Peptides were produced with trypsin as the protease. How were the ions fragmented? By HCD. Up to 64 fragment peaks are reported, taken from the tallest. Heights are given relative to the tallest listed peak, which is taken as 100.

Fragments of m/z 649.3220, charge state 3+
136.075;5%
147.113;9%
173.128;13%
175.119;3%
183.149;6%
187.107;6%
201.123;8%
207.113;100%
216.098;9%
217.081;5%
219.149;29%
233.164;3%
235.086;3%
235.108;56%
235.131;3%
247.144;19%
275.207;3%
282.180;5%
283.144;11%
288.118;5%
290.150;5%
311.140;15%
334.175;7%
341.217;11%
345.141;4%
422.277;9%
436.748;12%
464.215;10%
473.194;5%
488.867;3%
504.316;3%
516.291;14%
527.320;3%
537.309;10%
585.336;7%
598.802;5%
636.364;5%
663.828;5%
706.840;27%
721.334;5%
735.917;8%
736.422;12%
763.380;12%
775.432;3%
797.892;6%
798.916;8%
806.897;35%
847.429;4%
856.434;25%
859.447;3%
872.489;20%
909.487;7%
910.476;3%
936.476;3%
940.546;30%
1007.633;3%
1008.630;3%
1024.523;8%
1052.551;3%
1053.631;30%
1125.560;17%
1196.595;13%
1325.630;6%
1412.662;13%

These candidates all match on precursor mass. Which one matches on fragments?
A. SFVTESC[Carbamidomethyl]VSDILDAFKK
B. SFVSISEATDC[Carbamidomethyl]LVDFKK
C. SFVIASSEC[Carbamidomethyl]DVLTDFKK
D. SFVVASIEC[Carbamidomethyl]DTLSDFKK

B, i.e. SFVSISEATDC[Carbamidomethyl]LVDFKK.

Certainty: 0.99
Identified fragments:
ion	m/z
y1	147.113
y2	275.207
y3	422.277
y4	537.309
y5	636.364
y7	909.487
y9	1125.560
y10	1196.595
y10++	598.802
y11	1325.630
y12	1412.662
y12++	706.840
y13++	763.380
y14++	806.897
y15++	856.434
b2	235.108
b3	334.175
y14-H2O++	797.892
y15-H2O++	847.429
a2	207.113
SI-CO internal	173.128
VS internal	187.107
SI internal	201.123
SE internal	217.081
FV-CO internal	219.149
FV internal	247.144
SEA internal	288.118